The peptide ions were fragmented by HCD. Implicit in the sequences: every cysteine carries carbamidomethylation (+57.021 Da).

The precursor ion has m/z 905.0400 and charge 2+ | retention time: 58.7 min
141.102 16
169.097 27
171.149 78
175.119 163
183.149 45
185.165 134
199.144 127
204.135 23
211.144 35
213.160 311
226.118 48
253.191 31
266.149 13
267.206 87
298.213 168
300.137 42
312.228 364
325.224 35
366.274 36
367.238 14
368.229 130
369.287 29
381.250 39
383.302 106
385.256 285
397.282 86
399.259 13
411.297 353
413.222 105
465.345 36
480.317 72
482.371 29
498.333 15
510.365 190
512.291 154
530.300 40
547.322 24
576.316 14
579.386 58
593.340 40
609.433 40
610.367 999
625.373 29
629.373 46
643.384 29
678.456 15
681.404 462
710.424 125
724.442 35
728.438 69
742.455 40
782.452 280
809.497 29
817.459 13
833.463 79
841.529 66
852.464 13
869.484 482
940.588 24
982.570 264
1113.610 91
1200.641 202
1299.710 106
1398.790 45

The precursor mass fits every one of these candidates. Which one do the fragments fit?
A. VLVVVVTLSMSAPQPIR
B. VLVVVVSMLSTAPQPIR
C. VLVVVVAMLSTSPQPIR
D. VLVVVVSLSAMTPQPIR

B fits best.

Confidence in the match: secure, 99%
Identified fragments: {"141.102": "int AP-CO", "169.097": "int AP", "171.149": "int VV-CO", "175.119": "y1+", "183.149": "int PI-CO", "185.165": "a2+", "199.144": "int VV", "211.144": "int PI", "213.160": "b2+", "226.118": "int PQ", "298.213": "int VVV", "312.228": "b3+", "368.229": "y3-NH3+", "383.302": "a4+", "385.256": "y3+", "397.282": "int VVVV", "411.297": "b4+", "482.371": "a5+", "510.365": "b5+", "593.340": "y5-NH3+", "609.433": "b6+", "610.367": "y5+", "678.456": "b7-H2O+", "681.404": "y6+", "782.452": "y7+", "809.497": "b8-H2O+", "852.464": "y8-NH3+", "869.484": "y8+", "940.588": "b9+", "982.570": "y9+", "1113.610": "y10+", "1200.641": "y11+", "1299.710": "y12+"}